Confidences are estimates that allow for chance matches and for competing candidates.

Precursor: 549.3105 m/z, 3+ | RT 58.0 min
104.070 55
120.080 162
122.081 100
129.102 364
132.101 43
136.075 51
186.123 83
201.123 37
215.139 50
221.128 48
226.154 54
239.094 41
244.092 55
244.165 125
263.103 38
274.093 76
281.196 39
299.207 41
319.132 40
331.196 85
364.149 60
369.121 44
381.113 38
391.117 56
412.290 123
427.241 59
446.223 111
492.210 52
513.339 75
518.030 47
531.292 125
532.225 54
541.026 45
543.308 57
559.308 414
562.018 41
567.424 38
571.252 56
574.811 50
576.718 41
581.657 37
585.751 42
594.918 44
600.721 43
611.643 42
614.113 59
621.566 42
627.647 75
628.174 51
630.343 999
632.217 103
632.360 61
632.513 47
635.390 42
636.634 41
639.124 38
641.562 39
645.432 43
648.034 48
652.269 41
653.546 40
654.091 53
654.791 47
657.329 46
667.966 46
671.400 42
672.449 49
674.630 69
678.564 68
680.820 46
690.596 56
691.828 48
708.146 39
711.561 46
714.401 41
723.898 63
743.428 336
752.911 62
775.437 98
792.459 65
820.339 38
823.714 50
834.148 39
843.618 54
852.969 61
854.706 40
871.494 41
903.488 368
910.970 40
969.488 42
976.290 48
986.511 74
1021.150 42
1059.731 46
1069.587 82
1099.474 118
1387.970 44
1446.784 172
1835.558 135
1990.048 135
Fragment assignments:
- y6, 630.34
- y5, 559.31
- b8, 903.49
- y1-H2O, 129.10
- y7, 743.43
- F immonium, 120.08
- y2, 244.17
- b4, 412.29
- y4, 446.22
- b7, 775.44
- y3, 331.20
- b2, 186.12
- b5, 513.34
- y9, 986.51
- int TFD, 364.15
- y8-H2O^2, 427.24
- prec-H2O^3, 543.31
- int DQ, 244.09
- y2-H2O, 226.15
- int TFDQ, 492.21
- int LT, 215.14
- y9-NH3, 969.49
- b3, 299.21
- b3-H2O, 281.20
- int FD, 263.10
Hits:
1) GKILTFDQLALDSPK [almost certain]
Modifications: none; Theoretical neutral mass: 1644.9087 Da; Mass error: +0.6 ppm; Intensity explained: 49%; Backbone bonds with an ion: 12 of 14; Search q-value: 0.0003; Taxon: Bos taurus; Order taken from the database: G1-K2, P14-K15

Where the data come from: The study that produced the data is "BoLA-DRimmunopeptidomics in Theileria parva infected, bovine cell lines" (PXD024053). The sample material stems from Bos taurus. Protease: none.